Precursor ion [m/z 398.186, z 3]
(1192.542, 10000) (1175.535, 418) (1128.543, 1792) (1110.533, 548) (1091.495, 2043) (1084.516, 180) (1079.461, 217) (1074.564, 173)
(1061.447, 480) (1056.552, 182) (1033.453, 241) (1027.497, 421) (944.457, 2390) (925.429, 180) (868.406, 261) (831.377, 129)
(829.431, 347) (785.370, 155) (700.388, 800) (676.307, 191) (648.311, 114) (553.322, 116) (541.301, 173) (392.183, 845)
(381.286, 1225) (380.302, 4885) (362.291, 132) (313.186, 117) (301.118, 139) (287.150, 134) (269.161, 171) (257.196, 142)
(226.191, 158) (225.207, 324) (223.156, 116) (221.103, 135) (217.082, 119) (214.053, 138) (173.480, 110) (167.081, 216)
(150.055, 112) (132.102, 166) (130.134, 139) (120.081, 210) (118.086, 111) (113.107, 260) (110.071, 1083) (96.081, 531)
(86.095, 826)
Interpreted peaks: y1 +L at 132.102, y2 +H at 269.161, y4 +RQ at 553.322, y5 +F at 700.388, y6 +E at 829.431, y7 +D at 944.457, y8 +M[Oxidation] at 1091.495, b8 at 1061.447, y8-CH4SO at 1027.497, a8 at 1033.453, parent-H2O+++ at 392.183, parent at 1192.542, imm L/I at 86.095, imm H at 110.071, imm F at 120.081
Proposed peptides: {"TM[Oxidation]DEFRQHL": "99%"}
Modifications: oxidation on M2
Elemental formula: C50H77N15O17S
Monoisotopic mass: 1191.5343 Da
Bonds covered: 7 of 8
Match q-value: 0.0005
Protein: Cullin-3 (CUL3, Q13618)
Protein positions: 483-491
Stretches of unproven order: R6-Q7

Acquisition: Organism(s): Homo sapiens. Recorded for this sample: run type: fraction series; strain: SK-N-MC expressing HLA-A*02:01; material: cells; health: Ewing sarcoma; treatment: untreated; extract: HLA class I peptides (bb7.2 immunoprecipitation); fraction: 8. No enzymatic digestion preceded the measurement of these peptides. Which instrument? Orbitrap Fusion.